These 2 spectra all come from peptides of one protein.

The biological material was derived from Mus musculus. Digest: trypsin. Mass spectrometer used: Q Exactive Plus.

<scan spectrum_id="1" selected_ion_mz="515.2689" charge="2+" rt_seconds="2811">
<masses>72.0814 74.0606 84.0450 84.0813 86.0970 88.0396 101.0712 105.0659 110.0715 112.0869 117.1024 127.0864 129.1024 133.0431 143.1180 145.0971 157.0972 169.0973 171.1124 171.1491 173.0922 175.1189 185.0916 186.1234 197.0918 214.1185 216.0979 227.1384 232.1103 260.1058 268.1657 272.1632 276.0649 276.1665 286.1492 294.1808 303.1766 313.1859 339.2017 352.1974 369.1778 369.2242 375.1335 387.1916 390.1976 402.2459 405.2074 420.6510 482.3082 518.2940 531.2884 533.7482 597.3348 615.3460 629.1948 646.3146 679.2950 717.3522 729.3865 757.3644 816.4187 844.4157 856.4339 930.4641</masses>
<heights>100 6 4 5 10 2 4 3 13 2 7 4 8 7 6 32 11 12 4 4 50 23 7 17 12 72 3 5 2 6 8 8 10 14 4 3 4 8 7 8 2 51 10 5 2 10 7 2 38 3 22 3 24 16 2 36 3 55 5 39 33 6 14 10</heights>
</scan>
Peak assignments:
- 175.12: y1
- 303.18: y2
- 402.25: y3
- 531.29: y4
- 646.31: y5
- 717.35: y6
- 816.42: y7
- 930.46: y8
- 214.12: b2
- 313.19: b3
- 286.15: y2-17
- 197.09: b2-17
- 186.12: a2
- 143.12: int. VA-28
- 171.11: int. VA
- 72.08: imm V
- 84.05: imm E-18
- 88.04: imm D
- 101.07: imm Q
- 112.09: imm R-17
What it could be: {"VNVADEVQR": "99%"}
Likely co-fragmented peptide: TAVC[Carbamidomethyl]DIPPR [z=2] - b2 173.09, y3 369.22, y4 482.31, y5 597.33, y6 757.36, y7 856.43

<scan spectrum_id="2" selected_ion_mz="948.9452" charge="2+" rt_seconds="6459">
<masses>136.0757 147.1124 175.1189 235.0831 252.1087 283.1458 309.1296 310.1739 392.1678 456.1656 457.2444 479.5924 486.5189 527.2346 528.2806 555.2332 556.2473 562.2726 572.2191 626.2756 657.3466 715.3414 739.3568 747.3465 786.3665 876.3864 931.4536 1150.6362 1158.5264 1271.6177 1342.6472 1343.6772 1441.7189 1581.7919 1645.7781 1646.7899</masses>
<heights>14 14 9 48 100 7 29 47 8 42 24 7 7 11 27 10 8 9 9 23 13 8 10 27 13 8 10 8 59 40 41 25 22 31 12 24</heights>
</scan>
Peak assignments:
- 147.11: y1
- 310.17: y2
- 457.24: y3
- 528.28: y4
- 786.37: y6
- 1158.53: y10
- 1271.62: y11
- 1342.65: y12
- 1441.72: y13
- 1645.78: y15
- 252.11: b2
- 309.13: b3
- 456.17: b4
- 555.23: b5
- 626.28: b6
- 739.36: b7
- 235.08: b2-17
- 392.17: b4-64
- 562.27: b6-64
- 527.23: a5
- 136.08: imm Y
- 1646.79: y15 isotope
What it could be: {"NHGM[Oxidation]VALGDTVEEAFYK": "99%"}

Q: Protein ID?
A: Beta-adducin (Add2, Q9QYB8).

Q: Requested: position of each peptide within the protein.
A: NHGMVALGDTVEEAFYK (289-305), VNVADEVQR (443-451).

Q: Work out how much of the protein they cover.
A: Of the 725 residues in the protein, the peptides cover 26, or 4%.